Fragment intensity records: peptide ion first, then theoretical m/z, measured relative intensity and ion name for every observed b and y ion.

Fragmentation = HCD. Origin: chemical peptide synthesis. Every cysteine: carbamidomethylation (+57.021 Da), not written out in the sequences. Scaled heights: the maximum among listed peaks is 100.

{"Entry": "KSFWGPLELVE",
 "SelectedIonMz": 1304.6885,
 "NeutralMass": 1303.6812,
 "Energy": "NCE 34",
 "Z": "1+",
 "data": [[148.060,2,"y1"],[216.134,4,"b2"],[247.129,10,"y2"],[360.213,2,"y3"],[363.203,7,"b3"],[489.255,9,"y4"],[549.282,37,"b4"],[606.303,65,"b5"],[699.392,42,"y6"],[703.356,9,"b6"],[756.414,32,"y7"],[816.440,47,"b7"],[942.493,24,"y8"],[945.483,100,"b8"],[1058.567,87,"b9"],[1157.635,68,"b10"]]}

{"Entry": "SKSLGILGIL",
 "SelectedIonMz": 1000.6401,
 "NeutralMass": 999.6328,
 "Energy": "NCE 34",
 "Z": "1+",
 "data": [[132.102,3,"y1"],[216.134,56,"b2"],[245.186,7,"y2"],[302.207,4,"y3"],[303.166,22,"b3"],[415.292,6,"y4"],[416.250,23,"b4"],[473.272,52,"b5"],[585.397,2,"y6"],[586.356,100,"b6"],[698.481,2,"y7"],[699.440,48,"b7"],[756.461,49,"b8"],[869.545,34,"b9"]]}

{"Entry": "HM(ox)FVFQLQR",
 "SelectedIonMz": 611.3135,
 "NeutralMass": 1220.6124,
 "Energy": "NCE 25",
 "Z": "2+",
 "data": [[175.119,11,"y1"],[285.102,60,"b2"],[303.178,5,"y2"],[416.262,5,"y3"],[432.170,10,"b3"],[531.238,14,"b4"],[542.784,21,"y8(2+)"],[544.320,8,"y4"],[678.307,2,"b5"],[691.389,31,"y5"],[790.457,23,"y6"],[806.365,4,"b6"],[919.449,3,"b7"],[937.525,100,"y7"],[1047.508,4,"b8"],[1084.561,36,"y8"]]}

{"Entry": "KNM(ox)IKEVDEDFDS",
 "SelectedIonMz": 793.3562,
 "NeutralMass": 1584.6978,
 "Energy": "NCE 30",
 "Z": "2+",
 "data": [[106.050,3,"y1"],[221.077,28,"y2"],[243.145,7,"b2"],[368.145,11,"y3"],[380.705,2,"b6(2+)"],[390.181,10,"b3"],[430.239,6,"b7(2+)"],[483.172,3,"y4"],[487.752,14,"b8(2+)"],[503.265,28,"b4"],[552.274,21,"b9(2+)"],[609.787,96,"b10(2+)"],[612.215,3,"y5"],[631.360,18,"b5"],[683.321,25,"b11(2+)"],[727.242,3,"y6"],[740.835,100,"b12(2+)"],[760.402,13,"b6"],[826.310,3,"y7"],[859.471,22,"b7"],[974.498,18,"b8"],[1083.448,10,"y9"],[1103.540,11,"b9"],[1196.532,3,"y10"],[1218.567,18,"b10"],[1365.635,2,"b11"]]}

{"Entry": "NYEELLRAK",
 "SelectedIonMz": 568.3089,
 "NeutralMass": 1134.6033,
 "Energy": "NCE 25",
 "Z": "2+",
 "data": [[147.113,8,"y1"],[218.150,11,"y2"],[278.114,54,"b2"],[365.235,2,"y6(2+)"],[374.251,19,"y3"],[407.156,25,"b3"],[429.756,17,"y7(2+)"],[459.738,5,"b7(2+)"],[487.335,25,"y4"],[495.256,1,"b8(2+)"],[511.287,46,"y8(2+)"],[536.199,15,"b4"],[600.419,29,"y5"],[649.283,7,"b5"],[729.462,54,"y6"],[762.367,3,"b6"],[858.504,100,"y7"],[918.468,10,"b7"],[989.505,9,"b8"],[1021.568,4,"y8"]]}

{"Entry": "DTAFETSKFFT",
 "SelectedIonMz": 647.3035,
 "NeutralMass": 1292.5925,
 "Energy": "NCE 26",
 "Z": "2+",
 "data": [[120.066,91,"y1"],[217.082,64,"b2"],[267.134,70,"y2"],[288.119,89,"b3"],[414.202,7,"y3"],[430.213,2,"y7(2+)"],[435.187,41,"b4"],[440.706,25,"b8(2+)"],[503.748,18,"y8(2+)"],[514.240,9,"b9(2+)"],[539.266,7,"y9(2+)"],[542.297,20,"y4"],[564.230,30,"b5"],[587.774,5,"b10(2+)"],[629.329,43,"y5"],[665.278,16,"b6"],[730.377,91,"y6"],[752.310,11,"b7"],[859.420,98,"y7"],[880.405,32,"b8"],[1006.488,73,"y8"],[1027.473,100,"b9"],[1077.525,27,"y9"],[1174.542,32,"b10"]]}

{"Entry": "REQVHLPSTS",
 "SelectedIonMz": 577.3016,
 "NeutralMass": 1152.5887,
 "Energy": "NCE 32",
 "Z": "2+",
 "data": [[207.098,11,"y2"],[294.130,6,"y3"],[325.672,48,"b5(2+)"],[382.214,21,"b6(2+)"],[391.182,63,"y4"],[430.741,8,"b7(2+)"],[474.257,13,"b8(2+)"],[504.266,10,"y5"],[513.278,15,"b4"],[524.780,4,"b9(2+)"],[650.337,46,"b5"],[763.421,100,"b6"]]}

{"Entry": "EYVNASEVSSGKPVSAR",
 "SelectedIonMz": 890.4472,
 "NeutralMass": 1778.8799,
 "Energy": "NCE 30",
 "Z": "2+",
 "data": [[175.119,12,"y1"],[246.156,3,"y2"],[293.113,38,"b2"],[333.188,15,"y3"],[392.182,13,"b3"],[506.225,8,"b4"],[529.309,91,"y5"],[558.804,3,"y11(2+)"],[577.262,19,"b5"],[602.320,10,"y12(2+)"],[637.839,15,"y13(2+)"],[657.404,8,"y6"],[664.294,3,"b6"],[694.860,81,"y14(2+)"],[714.426,27,"y7"],[744.394,58,"y15(2+)"],[793.336,11,"b7"],[801.458,31,"y8"],[825.926,9,"y16(2+)"],[888.490,100,"y9"],[892.405,10,"b8"],[987.558,61,"y10"],[1116.601,39,"y11"],[1203.633,82,"y12"],[1274.670,29,"y13"],[1388.713,35,"y14"],[1487.781,7,"y15"]]}

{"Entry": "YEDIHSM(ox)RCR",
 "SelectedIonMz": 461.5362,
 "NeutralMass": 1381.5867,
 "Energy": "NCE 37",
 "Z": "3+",
 "data": [[175.119,53,"y1"],[293.113,47,"b2"],[335.150,32,"y2"],[363.163,16,"y5(2+)"],[408.140,32,"b3"],[431.692,42,"y6(2+)"],[488.234,100,"y7(2+)"],[545.748,84,"y8(2+)"],[610.269,79,"y9(2+)"]]}

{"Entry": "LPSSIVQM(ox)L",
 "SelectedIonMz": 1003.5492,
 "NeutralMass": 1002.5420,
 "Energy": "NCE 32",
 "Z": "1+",
 "data": [[132.102,3,"y1"],[211.144,15,"b2"],[279.137,45,"y2"],[298.176,13,"b3"],[385.208,100,"b4"],[407.196,22,"y3"],[498.292,56,"b5"],[506.264,13,"y4"],[597.361,41,"b6"],[619.348,2,"y5"],[725.419,29,"b7"],[872.455,7,"b8"],[890.465,11,"y8"]]}

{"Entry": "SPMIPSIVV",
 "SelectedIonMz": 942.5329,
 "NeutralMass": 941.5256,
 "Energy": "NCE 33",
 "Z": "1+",
 "data": [[185.092,51,"b2"],[217.155,6,"y2"],[316.133,100,"b3"],[330.239,3,"y3"],[417.271,2,"y4"],[429.217,45,"b4"],[514.324,47,"y5"],[526.269,3,"b5"],[613.301,7,"b6"],[627.408,3,"y6"],[726.385,4,"b7"],[825.454,2,"b8"]]}